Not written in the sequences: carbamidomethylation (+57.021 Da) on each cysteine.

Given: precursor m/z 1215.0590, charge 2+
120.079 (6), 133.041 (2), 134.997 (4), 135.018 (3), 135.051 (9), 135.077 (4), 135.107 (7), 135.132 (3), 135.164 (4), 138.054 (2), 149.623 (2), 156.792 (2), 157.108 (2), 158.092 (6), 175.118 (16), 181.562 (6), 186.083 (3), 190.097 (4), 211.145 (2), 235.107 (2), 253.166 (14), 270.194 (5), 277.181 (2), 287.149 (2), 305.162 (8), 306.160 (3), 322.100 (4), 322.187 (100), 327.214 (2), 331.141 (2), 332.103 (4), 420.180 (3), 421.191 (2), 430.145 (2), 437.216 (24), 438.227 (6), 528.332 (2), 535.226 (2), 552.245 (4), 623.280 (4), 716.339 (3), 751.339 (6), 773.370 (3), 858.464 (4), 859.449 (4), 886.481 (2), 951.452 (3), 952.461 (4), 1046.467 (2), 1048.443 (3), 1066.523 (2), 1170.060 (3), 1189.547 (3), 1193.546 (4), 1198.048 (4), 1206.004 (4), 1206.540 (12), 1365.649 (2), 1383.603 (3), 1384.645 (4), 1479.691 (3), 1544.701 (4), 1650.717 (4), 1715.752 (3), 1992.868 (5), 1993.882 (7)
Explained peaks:
y2+	322.187
y3+	437.216
y1+	175.118
b2-NH3+	253.166
parent-NH3++	1206.540
y2-NH3+	305.162
b18+ 13C	1993.882
y1-NH3+	158.092
imm(F)	120.079
y6+	751.339
b18+	1992.868
b2+	270.194
internal CGN	332.103
y4+	552.245
y5+	623.280
b6+	716.339
b7+	773.370
y8+	951.452
y12+	1383.603
y3-NH3+	420.180
b3+	327.214
b9+	1046.467
internal CGL	331.141
y1-H2O+	157.108
Call: LRGQTCGLCGNFNSIQADDFR
Match confidence: 99%
Modifications: only the fixed ones
Molecular formula: C100H157N33O34S2
Calculated monoisotopic mass: 2428.1012 Da
Source protein: Mucin-5AC (MUC5AC, P98088)
Residues: 563-583
Organism: Homo sapiens
Order not fixed by the main ion series: L1-R2, Q4-C6, L8-C9, G10-N13, S14-I15

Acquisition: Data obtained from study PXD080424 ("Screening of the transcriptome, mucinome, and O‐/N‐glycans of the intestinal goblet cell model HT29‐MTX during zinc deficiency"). Biological source: Homo sapiens. Proteolysis was carried out with trypsin. Spectra were acquired by HCD fragmentation; the instrument was Orbitrap Eclipse.